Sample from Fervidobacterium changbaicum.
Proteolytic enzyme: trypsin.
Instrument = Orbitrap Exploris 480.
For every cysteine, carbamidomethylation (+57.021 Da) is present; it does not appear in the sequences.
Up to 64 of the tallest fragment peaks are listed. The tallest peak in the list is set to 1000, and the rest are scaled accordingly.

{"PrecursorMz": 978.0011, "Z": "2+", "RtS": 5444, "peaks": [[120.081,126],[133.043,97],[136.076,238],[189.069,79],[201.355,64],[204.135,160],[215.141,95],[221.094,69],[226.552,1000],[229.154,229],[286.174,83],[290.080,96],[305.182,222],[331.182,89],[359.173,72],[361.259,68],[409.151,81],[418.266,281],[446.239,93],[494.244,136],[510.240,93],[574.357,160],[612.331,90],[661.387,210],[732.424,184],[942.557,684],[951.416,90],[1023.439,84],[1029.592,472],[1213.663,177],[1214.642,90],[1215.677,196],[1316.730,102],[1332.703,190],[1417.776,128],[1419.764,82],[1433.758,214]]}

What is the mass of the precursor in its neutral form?
1953.988 Da, where the mass equals 2 times (m/z − 1.00728).

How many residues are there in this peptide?
Peptide length = 19 residues.

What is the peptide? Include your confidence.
{"YGM(ox)GLTTWSPLASGVLTGK": 0.99}

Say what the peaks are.
ion	m/z
y2	204.135
y3	305.182
y4	418.266
y6	574.357
y7	661.387
y8	732.424
y10	942.557
y11	1029.592
y12	1215.677
y13	1316.730
y14	1417.776
b2	221.094
int. LT	215.141
imm(Y)	136.076

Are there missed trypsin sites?
Count: 0.

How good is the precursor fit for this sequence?
The calculated value is m/z 978.0008, and the resulting error is +0.3 ppm.

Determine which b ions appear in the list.
b2.

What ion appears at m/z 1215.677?
The ion y12 gives the peak at m/z 1215.677; it corresponds to the last 12 residues (WSPLASGVLTGK), charge 1+.